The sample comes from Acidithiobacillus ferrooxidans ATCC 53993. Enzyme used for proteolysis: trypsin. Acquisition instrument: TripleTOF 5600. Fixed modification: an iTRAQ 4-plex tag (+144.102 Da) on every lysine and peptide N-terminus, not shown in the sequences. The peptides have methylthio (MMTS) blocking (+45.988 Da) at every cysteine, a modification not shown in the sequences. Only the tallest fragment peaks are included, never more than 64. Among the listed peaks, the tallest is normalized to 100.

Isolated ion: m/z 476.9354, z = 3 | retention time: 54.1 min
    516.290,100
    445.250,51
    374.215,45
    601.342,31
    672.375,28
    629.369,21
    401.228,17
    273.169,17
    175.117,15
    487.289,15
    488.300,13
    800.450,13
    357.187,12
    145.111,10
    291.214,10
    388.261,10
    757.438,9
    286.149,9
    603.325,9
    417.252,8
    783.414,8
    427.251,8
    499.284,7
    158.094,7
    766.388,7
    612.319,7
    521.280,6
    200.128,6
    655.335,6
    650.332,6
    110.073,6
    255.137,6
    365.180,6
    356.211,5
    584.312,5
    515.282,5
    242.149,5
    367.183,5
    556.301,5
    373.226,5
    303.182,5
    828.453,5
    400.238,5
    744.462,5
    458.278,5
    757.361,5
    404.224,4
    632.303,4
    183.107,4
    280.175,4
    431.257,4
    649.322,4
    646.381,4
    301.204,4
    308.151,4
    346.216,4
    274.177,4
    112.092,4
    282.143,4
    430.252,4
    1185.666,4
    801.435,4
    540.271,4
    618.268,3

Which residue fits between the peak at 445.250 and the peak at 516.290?
A gap of 71.040 fits alanine (A), residue mass 71.037.

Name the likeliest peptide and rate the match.
1. QTAAIQANIAGAR	99%

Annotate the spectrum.
  158.094 y1-NH3+
  175.117 y1+
  242.149 int IQ
  273.169 b1+
  286.149 y3-NH3+
  303.182 y3+
  346.216 a2+
  356.211 b2-H2O+
  357.187 b2-NH3+
  374.215 b2+
  417.252 a3+
  445.250 b3+
  487.289 y5+
  516.290 b4+
  584.312 y6-NH3+
  601.342 y6+
  629.369 b5+
  672.375 y7+
  757.438 b6+
  783.414 y8-NH3+
  800.450 y8+
  828.453 b7+

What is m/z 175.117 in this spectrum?
That's y1+ at m/z 175.117, in other words the last residue (R), charge 1+.

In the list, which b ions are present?
b1, b2, b3, b4, b5, b6 and b7.

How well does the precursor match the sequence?
Calculated m/z: 476.9395; error: -8.6 ppm.

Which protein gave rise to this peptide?
HlyD family secretion protein (DN052_06915, A0A2W1KJT2), residues 95 to 107.